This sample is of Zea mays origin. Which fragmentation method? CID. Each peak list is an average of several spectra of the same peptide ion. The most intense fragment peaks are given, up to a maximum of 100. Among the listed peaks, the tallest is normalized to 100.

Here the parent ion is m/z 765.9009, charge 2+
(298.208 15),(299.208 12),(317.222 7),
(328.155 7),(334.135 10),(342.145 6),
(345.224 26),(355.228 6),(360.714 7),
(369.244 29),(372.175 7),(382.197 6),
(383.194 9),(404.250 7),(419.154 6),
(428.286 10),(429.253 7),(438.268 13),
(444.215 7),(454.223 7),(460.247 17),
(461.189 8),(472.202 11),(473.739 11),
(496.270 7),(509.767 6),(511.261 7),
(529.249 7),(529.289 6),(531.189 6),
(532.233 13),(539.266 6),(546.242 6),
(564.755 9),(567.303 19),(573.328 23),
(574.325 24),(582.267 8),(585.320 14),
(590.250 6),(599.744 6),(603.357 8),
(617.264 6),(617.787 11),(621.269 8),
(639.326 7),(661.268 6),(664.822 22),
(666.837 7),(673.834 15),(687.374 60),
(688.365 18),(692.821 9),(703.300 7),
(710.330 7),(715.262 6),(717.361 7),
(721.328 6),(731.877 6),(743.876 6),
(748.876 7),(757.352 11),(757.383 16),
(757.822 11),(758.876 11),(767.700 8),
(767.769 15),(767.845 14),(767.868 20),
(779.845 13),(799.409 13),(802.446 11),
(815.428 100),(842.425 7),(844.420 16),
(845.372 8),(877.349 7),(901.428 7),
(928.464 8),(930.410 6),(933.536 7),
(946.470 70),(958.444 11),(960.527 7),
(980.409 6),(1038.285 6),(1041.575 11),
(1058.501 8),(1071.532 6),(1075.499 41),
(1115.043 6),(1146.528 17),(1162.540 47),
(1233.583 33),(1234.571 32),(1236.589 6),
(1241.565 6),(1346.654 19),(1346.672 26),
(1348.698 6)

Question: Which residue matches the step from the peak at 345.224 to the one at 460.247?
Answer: A gap of 115.023 fits aspartate (D), residue mass 115.027.

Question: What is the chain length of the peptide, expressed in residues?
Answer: Length: 14 residues.

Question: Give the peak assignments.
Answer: b3 = 298.208; y3 = 345.224; b4 = 369.244; int(ASEM) = 419.154; b5-H2O = 438.268; y4 = 460.247; y8++ = 473.739; y9-H2O++ = 529.249; b6-H2O = 567.303; y5 = 573.328; b6 = 585.320; y12-H2O++ = 664.822; y12++ = 673.834; y6 = 687.374; precursor-NH3++ = 757.383; y7 = 815.428; b8 = 844.420; y8-H2O = 928.464; y8 = 946.470; b9 = 958.444; y9-NH3 = 1058.501; b10 = 1071.532; y9 = 1075.499; y10 = 1162.540; y11 = 1233.583; y11 iso1 = 1234.571; y12 = 1346.672

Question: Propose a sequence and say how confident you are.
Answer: ALLASEMQNLDLGR (high, 99%)

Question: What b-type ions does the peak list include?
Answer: b3, b4, b6, b8, b9 and b10.

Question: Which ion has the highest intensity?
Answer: m/z 815.428 = y7; the last 7 residues (QNLDLGR), charge 1+.